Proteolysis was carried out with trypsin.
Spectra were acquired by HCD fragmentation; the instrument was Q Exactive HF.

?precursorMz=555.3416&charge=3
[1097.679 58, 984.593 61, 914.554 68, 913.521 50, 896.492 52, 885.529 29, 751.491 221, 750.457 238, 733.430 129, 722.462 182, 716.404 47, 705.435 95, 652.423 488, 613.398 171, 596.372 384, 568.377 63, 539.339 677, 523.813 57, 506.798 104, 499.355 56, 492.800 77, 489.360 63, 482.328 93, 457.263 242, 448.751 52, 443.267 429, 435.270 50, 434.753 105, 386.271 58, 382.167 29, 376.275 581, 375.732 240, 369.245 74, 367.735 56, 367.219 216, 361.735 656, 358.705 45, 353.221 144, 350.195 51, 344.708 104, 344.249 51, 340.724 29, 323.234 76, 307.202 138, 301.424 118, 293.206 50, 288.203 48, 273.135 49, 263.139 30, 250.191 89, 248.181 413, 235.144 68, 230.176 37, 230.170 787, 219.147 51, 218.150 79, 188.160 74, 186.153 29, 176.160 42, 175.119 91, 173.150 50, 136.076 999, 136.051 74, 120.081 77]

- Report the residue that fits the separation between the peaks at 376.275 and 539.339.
  The two peaks differ by 163.064; this matches tyrosine (Y), residue mass 163.063.

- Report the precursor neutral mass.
  Result 1663.003 Da; calc: (m/z − 1.00728) × 3.

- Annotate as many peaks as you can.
  m/z 136.076: Imm-Y
m/z 230.170: cleaved tag
m/z 235.144: internal-YV-CO
m/z 263.139: internal-YV
m/z 307.202: b3^2+
m/z 367.219: b4-NH3^2+
m/z 367.735: y4-NH3^2+
m/z 375.732: b4^2+
m/z 376.275: y1
m/z 386.271: b1
m/z 448.751: b5-NH3^2+
m/z 457.263: b5^2+
m/z 482.328: b2-NH3
m/z 499.355: b2
m/z 506.798: b6^2+
m/z 539.339: y2
m/z 596.372: b3-NH3
m/z 613.398: b3
m/z 652.423: y3
m/z 722.462: a4
m/z 733.430: b4-NH3
m/z 750.457: b4
m/z 751.491: y4
m/z 885.529: a5
m/z 896.492: b5-NH3
m/z 913.521: b5
m/z 914.554: y5

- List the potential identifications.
  [TMT6plex]-RLNHYVLYK[TMT6plex], probability 0.99

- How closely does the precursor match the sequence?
  Computed m/z 555.3398, giving +3.3 ppm error.

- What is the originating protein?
  26S proteasome non-ATPase regulatory subunit 3 (Psmd3, P14685), residues 103 to 111.

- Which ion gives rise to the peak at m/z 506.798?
  That peak, m/z 506.798, is b6^2+: the first 6 residues (RLNHYV), charge 2+.

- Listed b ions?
  b1, b2, b3, b4, b5 and b6.